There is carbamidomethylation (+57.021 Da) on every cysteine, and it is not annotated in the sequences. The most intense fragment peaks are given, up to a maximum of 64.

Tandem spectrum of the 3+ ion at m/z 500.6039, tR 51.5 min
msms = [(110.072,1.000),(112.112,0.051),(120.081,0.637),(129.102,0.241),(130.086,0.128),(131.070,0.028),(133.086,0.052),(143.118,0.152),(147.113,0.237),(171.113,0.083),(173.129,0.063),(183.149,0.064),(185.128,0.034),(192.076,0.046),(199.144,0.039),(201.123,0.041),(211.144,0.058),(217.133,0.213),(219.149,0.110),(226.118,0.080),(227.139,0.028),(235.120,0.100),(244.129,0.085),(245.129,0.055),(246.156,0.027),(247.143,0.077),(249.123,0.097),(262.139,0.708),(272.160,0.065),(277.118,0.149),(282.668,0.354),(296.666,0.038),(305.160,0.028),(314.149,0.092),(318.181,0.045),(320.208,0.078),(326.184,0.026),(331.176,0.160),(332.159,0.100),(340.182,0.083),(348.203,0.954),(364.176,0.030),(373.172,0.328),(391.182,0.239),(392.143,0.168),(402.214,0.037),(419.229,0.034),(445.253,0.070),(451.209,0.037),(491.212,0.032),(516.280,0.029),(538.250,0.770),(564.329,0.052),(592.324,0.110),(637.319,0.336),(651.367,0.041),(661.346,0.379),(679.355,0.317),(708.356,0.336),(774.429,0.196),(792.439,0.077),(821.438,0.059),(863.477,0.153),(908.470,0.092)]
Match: [Delta:H(2)C(2)]-LAHPFSLAVFEDK
Estimated confidence: fairly high, 85%
Alternative assignments: none in contention
PTMs: an acetaldehyde adduct on the N-terminus
Calculated monoisotopic mass: 1498.7820 Da
Matched intensity: 92%
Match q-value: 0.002
Protein match: Low-density lipoprotein receptor (LDLR, P01130)
Protein positions: 605-617
Organism: Homo sapiens
Observed mass: 1498.790 Da
What each peak is:
- 110.072: imm(H)
- 112.112: a1
- 120.081: imm(F)
- 129.102: y1-H2O
- 130.086: y1-NH3
- 143.118: internal AV-CO
- 147.113: y1
- 171.113: internal AV
- 173.129: internal SL-CO
- 183.149: a2
- 185.128: internal LA
- 201.123: internal SL
- 211.144: b2
- 217.133: internal PF-CO
- 219.149: internal VF-CO
- 235.120: internal HP
- 244.129: y2-H2O
- 245.129: internal PF
- 247.143: internal VF
- 249.123: internal FE-CO
- 262.139: y2
- 272.160: internal SLA
- 277.118: internal FE
- 296.666: b5^2
- 314.149: internal PFS-H2O
- 318.181: internal AVF
- 320.208: a3
- 331.176: b6-H2O^2
- 332.159: internal PFS
- 340.182: b6^2
- 348.203: b3
- 373.172: y3-H2O
- 391.182: y3
- 392.143: internal FED
- 402.214: y7-H2O^2
- 419.229: internal FSLA
- 445.253: b4
- 491.212: internal VFED
- 516.280: internal PFSLA
- 538.250: y4
- 564.329: a5
- 592.324: b5
- 637.319: y5
- 661.346: b6-H2O
- 679.355: b6
- 708.356: y6
- 774.429: b7-H2O
- 792.439: b7
- 821.438: y7
- 863.477: b8
- 908.470: y8

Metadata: The sample originates from Homo sapiens. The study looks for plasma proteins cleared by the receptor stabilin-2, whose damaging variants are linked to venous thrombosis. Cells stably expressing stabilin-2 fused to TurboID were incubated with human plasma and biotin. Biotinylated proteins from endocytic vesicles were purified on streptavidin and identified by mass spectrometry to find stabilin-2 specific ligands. The sample: material: cultured cells incubated with human plasma; treatment: human plasma and biotin (TurboID proximity labeling); extract: streptavidin pull-down of biotinylated proteins. Peptides were produced with trypsin as the protease. Run on Q Exactive, fragmented with HCD.